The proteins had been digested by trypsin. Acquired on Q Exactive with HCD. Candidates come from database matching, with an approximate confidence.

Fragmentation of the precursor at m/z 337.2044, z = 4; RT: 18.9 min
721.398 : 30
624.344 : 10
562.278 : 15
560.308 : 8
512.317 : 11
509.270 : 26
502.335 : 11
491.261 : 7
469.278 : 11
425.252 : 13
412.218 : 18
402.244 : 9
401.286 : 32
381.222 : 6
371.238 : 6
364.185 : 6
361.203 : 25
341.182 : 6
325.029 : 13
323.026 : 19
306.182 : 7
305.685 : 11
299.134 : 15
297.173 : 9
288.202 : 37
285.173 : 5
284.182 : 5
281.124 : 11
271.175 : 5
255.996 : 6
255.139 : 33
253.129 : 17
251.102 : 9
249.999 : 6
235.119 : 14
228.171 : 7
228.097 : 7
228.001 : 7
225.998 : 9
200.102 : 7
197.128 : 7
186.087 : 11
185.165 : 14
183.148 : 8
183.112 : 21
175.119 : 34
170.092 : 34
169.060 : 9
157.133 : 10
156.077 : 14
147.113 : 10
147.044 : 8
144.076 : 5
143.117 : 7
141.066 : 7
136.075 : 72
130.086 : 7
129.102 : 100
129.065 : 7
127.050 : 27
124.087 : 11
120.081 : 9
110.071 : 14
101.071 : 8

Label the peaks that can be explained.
{"156.077": "y1", "253.129": "y2", "381.222": "y3", "624.344": "y6", "721.398": "y7", "361.203": "y7^2+", "425.252": "y8^2+", "186.087": "b2", "235.119": "y2-18", "169.060": "b2-17", "101.071": "immonium Q", "110.071": "immonium H"}

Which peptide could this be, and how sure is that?
GQVLVKPGSVKPH, confident, 99%